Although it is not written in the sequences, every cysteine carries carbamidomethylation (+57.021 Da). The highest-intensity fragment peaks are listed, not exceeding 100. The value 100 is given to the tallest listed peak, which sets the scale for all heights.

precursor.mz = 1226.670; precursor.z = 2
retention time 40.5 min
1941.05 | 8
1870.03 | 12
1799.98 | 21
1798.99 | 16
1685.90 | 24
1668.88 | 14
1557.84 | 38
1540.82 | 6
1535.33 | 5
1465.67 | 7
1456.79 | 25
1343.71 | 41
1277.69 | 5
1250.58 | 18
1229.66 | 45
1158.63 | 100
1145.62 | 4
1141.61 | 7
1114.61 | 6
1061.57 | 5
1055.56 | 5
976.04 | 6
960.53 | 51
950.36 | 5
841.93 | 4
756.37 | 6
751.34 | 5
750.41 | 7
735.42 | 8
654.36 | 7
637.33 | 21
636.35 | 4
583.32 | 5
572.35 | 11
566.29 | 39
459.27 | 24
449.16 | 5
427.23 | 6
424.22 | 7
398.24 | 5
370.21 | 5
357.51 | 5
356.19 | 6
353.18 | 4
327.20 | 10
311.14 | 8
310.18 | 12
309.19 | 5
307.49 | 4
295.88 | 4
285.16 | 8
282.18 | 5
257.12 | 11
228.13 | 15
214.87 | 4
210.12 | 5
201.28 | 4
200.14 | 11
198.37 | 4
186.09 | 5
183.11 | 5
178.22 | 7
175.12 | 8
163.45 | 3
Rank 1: QVVANAALQTLNAPTPQYIGNIR
Assignment confidence: 0.99
PTMs: none
Calculated mass: 2451.3234 Da
Bonds covered: 18 of 22
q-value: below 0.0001
Species: Flavobacterium johnsoniae
Measured neutral mass: 2451.325 Da
Order not shown by the fragments: Q1-V2, P16-Q17, G20-I22
Matched peaks: 175.12 [y(1)], 186.09 [internal-AN], 200.14 [a(2)], 210.12 [b(2)-H2O], 228.13 [b(2)], 257.12 [internal-ANA], 285.16 [internal-VAN], 309.19 [b(3)-H2O], 310.18 [b(3)-NH3], 327.20 [b(3)], 356.19 [internal-VANA], 370.21 [internal-NAAL], 398.24 [b(4)], 424.22 [internal-PTPQ], 459.27 [y(4)], 566.29 [b(6)-NH3], 572.35 [y(5)], 583.32 [b(6)], 636.35 [b(7)-H2O], 637.33 [b(7)-NH3], 654.36 [b(7)], 735.42 [y(6)], 750.41 [b(8)-NH3], 960.53 [y(8)], 1061.57 [y(9)], 1158.63 [y(10)], 1229.66 [y(11)], 1277.69 [b(13)-NH3], 1343.71 [y(12)], 1456.79 [y(13)], 1540.82 [y(14)-NH3], 1557.84 [y(14)], 1668.88 [y(15)-NH3], 1685.90 [y(15)], 1798.99 [y(16)], 1799.98 [y(16) 13C], 1870.03 [y(17)], 1941.05 [y(18)]

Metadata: The sample was prepared from Flavobacterium johnsoniae UW101. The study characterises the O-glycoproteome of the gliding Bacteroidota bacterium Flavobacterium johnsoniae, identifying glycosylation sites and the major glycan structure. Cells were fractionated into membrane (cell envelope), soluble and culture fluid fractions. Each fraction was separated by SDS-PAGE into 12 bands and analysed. The digest was prepared with trypsin. Mass spectrometer: Orbitrap Fusion Lumos.